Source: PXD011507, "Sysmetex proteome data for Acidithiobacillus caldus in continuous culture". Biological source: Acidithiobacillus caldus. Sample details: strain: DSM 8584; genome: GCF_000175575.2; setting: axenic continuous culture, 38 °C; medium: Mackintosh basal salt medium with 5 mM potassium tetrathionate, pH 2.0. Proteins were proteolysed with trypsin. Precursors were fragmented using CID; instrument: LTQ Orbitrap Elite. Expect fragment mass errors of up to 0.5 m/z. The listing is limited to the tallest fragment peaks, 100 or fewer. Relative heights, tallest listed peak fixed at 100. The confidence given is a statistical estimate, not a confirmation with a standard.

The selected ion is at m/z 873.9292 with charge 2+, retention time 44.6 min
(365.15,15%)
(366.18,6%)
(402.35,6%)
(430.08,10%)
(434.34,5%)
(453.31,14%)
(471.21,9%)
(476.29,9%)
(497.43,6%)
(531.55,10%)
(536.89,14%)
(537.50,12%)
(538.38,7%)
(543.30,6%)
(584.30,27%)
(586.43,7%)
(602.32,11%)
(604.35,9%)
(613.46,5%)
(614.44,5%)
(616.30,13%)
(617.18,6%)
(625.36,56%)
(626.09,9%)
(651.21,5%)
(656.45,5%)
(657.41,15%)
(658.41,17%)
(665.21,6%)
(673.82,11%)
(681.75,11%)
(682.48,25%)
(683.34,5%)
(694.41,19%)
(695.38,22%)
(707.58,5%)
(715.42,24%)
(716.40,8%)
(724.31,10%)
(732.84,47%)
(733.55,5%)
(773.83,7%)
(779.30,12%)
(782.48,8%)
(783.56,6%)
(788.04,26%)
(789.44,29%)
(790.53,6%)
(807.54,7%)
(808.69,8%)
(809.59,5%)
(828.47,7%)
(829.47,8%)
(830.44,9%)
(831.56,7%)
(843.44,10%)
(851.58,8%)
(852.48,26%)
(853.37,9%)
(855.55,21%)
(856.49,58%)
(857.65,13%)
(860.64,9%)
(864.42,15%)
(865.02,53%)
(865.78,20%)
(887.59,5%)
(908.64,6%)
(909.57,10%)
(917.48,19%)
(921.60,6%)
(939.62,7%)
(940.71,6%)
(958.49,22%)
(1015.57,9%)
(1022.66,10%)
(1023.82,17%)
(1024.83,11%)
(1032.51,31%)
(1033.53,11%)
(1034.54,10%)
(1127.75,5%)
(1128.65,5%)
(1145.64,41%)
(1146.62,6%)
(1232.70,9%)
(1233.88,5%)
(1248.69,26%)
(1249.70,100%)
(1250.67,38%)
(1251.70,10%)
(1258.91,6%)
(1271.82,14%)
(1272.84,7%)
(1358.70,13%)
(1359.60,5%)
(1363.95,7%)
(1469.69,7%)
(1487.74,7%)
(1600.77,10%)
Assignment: (+43.01)-ENTTIIDGAGQQSEIK, probability 85% or something else, probability 15%
Elemental formula: C71H119N21O30 | Cleavages seen: 11 of 15 | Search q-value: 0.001 | From protein: Chaperonin GroEL (groEL, A0A1E7YW66) | Protein positions: 328-343
Assigned peaks:
b4-H2O 471.21
y4 476.29
b5-H2O 584.30
y5-H2O 586.43
b5 602.32
y5 604.35
b6 715.42
b6 isotope 716.40
y15++ 788.04
y7 789.44
y7 isotope 790.53
b7 830.44
y8-NH3 843.44
prec-H2O++ 865.02
y9 917.48
b9 958.49
b10 1015.57
y10 1032.51
y10 isotope 1033.53
y11-H2O 1127.75
y11-NH3 1128.65
y11 1145.64
y11 isotope 1146.62
b13 1358.70
b13 isotope 1359.60
b14-H2O 1469.69
b14 1487.74
b15 1600.77